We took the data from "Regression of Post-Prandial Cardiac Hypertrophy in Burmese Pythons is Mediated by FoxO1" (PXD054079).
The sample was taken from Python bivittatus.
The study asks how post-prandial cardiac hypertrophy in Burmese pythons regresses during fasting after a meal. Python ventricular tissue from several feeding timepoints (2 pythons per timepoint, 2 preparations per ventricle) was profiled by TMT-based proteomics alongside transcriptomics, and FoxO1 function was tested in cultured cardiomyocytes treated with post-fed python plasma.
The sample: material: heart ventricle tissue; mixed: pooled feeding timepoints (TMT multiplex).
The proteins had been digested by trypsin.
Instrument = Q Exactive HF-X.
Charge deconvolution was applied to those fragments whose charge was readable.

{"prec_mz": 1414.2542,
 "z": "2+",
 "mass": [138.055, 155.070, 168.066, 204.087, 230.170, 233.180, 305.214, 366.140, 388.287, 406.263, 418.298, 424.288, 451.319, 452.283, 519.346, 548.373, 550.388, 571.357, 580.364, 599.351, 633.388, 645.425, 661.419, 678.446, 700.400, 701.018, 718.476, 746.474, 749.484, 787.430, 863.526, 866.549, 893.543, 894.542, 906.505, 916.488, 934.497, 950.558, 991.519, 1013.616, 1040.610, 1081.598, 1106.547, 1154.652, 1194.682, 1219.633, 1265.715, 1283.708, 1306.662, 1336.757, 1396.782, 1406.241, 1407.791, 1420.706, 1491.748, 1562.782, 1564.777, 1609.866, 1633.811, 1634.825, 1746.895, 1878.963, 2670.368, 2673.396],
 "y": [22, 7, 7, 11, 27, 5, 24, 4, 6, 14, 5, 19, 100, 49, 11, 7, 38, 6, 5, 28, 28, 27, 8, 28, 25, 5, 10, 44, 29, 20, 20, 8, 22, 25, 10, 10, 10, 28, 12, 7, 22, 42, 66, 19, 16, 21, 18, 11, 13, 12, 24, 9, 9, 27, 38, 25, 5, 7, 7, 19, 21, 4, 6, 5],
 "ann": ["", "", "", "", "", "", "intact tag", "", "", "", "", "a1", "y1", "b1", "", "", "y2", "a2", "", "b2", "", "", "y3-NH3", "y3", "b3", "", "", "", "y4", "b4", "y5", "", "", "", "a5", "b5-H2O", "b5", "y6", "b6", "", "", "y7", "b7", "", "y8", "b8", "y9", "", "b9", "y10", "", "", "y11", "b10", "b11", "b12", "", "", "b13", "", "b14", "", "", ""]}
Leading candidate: [TMTpro]-FFTSFGN[Deamidated]LSNAAAIMSNAQVK[TMTpro]
Match probability: 99%
Next best: none found
Mods: a TMTpro tag on the N-terminus, deamidation on N7 and a TMTpro tag on K21
Monoisotopic mass: 2826.4871 Da
Precursor error: +2.4 ppm
Share of listed intensity explained: 64%
Bonds covered: 20 of 20
Source protein: Hemoglobin subunit beta-like (LOC103062685, A0A9F2RFP6)
Residues: 42-62
Taxon: Python bivittatus
Observed mass: 2826.494 Da
Residues whose order the peaks leave open: none